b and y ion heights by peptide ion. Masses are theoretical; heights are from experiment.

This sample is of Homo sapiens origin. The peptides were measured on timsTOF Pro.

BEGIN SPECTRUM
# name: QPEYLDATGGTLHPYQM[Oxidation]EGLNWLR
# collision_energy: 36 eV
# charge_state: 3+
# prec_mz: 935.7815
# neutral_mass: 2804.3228
Mass, height, annotation
226.119, 0.52, b2
518.225, 0.60, b4
581.787, 0.74, y9^2+
588.325, 0.14, y4
631.309, 0.86, b5
701.409, 0.36, y5
711.845, 0.77, y11^2+
746.336, 0.46, b6
758.431, 0.53, y6
780.375, 0.95, y12^2+
887.441, 0.56, y14^2+
887.473, 0.36, y7
915.951, 1.00, y15^2+
944.462, 0.54, y16^2+
994.986, 0.73, y17^2+
1030.505, 0.43, y18^2+
1034.509, 0.43, y8
1088.018, 0.94, y19^2+
1144.560, 0.93, y20^2+
1226.092, 0.12, y21^2+
1290.613, 0.30, y22^2+
END SPECTRUM

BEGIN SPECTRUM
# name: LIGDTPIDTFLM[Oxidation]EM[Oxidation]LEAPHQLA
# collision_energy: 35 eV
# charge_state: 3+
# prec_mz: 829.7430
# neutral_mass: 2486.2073
Mass, height, annotation
227.175, 0.71, b2
284.197, 0.19, b3
331.198, 0.14, y3
399.224, 0.47, b4
468.257, 0.09, y4
500.271, 0.49, b5
513.258, 0.68, y9^2+
565.309, 1.00, y5
577.779, 0.42, y10^2+
597.324, 0.40, b6
636.346, 0.75, y6
651.297, 0.38, y11^2+
707.839, 0.49, y12^2+
710.408, 0.43, b7
765.389, 0.77, y7
781.373, 0.31, y13^2+
825.435, 0.37, b8
831.897, 0.54, y14^2+
878.473, 0.30, y8
926.483, 0.15, b9
994.479, 0.25, y17^2+
1025.508, 0.41, y9
1073.551, 0.07, b10
1131.027, 0.24, y20^2+
1154.551, 0.35, y10
1186.635, 0.30, b11
1301.586, 0.16, y11
1414.671, 0.07, y12
1462.713, 0.15, b13
END SPECTRUM

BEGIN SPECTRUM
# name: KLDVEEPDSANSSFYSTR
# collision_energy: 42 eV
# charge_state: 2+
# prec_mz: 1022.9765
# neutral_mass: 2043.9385
Mass, height, annotation
242.186, 0.80, b2
276.167, 0.70, y2
357.213, 0.49, b3
363.199, 0.34, y3
456.282, 0.50, b4
526.262, 0.32, y4
585.324, 0.83, b5
673.330, 0.34, y5
714.367, 1.00, b6
760.362, 0.20, y6
811.420, 0.24, b7
847.394, 0.09, y7
926.447, 0.34, b8
961.437, 0.50, y8
1013.479, 0.18, b9
1032.474, 0.07, y9
1084.516, 0.18, b10
1119.506, 0.30, y10
1234.533, 0.34, y11
1285.591, 0.55, b12
1331.586, 0.51, y12
1460.629, 0.28, y13
1519.691, 0.15, b14
1589.671, 0.18, y14
1688.740, 0.18, y15
END SPECTRUM

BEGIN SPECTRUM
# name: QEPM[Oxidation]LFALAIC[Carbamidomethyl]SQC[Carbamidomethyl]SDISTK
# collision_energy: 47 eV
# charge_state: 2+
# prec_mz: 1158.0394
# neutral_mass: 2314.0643
Mass, height, annotation
335.193, 0.66, y3
448.277, 0.94, y4
502.197, 0.27, b4
563.304, 0.50, y5
615.281, 0.67, b5
650.336, 0.28, y6
762.349, 0.24, b6
810.366, 0.47, y7
833.386, 1.00, b7
938.425, 0.49, y8
946.470, 0.64, b8
1017.507, 0.47, b9
1025.457, 0.30, y9
1130.591, 0.65, b10
1185.487, 0.32, y10
1290.622, 0.48, b11
1298.572, 0.65, y11
1369.609, 0.17, y12
1482.693, 0.53, y13
1700.798, 0.67, y15
END SPECTRUM

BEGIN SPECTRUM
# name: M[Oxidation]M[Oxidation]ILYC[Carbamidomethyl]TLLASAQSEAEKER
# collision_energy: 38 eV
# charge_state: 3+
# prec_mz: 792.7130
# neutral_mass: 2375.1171
Mass, height, annotation
295.078, 0.40, b2
408.162, 0.59, b3
432.257, 0.33, y3
488.738, 0.58, y8^2+
521.246, 0.55, b4
524.257, 0.27, y9^2+
561.299, 0.54, y4
567.773, 0.44, y10^2+
603.291, 0.41, y11^2+
632.336, 0.38, y5
659.833, 0.34, y12^2+
684.310, 0.11, b5
716.376, 0.20, y13^2+
761.379, 0.27, y6
766.899, 0.33, y14^2+
844.340, 0.24, b6
846.915, 0.52, y15^2+
848.411, 0.45, y7
928.446, 1.00, y16^2+
945.388, 0.19, b7
976.469, 0.13, y8
984.988, 0.27, y17^2+
1041.530, 0.27, y18^2+
1047.506, 0.27, y9
1058.472, 0.23, b8
1115.048, 0.25, y19^2+
1134.539, 0.42, y10
1171.556, 0.28, b9
1205.576, 0.26, y11
1242.593, 0.27, b10
1318.660, 0.13, y12
1431.744, 0.13, y13
END SPECTRUM

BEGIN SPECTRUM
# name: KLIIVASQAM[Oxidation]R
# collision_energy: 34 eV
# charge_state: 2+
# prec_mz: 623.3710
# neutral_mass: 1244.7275
Mass, height, annotation
355.270, 0.50, b3
468.354, 0.87, b4
567.423, 0.32, b5
608.282, 0.35, y5
638.460, 0.41, b6
679.319, 0.40, y6
725.492, 0.36, b7
778.388, 1.00, y7
891.472, 0.82, y8
924.588, 0.07, b9
1004.556, 0.47, y9
1117.640, 0.16, y10
END SPECTRUM